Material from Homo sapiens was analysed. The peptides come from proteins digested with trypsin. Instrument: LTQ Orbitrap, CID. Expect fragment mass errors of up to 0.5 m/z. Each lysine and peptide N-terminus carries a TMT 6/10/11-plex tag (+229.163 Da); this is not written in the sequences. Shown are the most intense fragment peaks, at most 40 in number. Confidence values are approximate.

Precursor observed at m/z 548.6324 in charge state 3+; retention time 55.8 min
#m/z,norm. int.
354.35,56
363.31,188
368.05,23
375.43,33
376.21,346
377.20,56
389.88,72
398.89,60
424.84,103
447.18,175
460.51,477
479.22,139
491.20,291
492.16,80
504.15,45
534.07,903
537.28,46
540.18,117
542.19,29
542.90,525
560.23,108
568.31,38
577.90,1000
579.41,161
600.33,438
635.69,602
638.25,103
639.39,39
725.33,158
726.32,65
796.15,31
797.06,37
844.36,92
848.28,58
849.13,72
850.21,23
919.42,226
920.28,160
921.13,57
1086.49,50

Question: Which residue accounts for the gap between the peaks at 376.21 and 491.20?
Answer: Subtraction gives 114.99, which matches the residue mass of aspartate (D) (115.03).

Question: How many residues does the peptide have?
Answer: It has 10 residues.

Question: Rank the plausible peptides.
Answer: NYMPLAFSDK
Confidence in the match: 0.99
Alternatives: none close

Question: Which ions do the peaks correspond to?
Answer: y4^2+ (363.31), y1 (376.21), y1 isotope (377.20), y5^2+ (398.89), b5^2+ (424.84), b6^2+ (460.51), a2 (479.22), y2 (491.20), y2 isotope (492.16), b7^2+ (534.07), precursor-H2O^3+ (542.90), y3-H2O or y8-H2O^2+ (560.23), b8-H2O^2+ (568.31), b3 (638.25), b3 isotope (639.39), y4 (725.33), y4 isotope (726.32), b5 (848.28), b6 (919.42), b6 isotope (920.28)

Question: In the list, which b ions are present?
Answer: b3, b5, b6 and b7.

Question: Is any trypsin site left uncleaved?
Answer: Count: 0.

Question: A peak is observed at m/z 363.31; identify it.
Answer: m/z 363.31 = y4^2+; the last 4 residues (FSDK), charge 2+.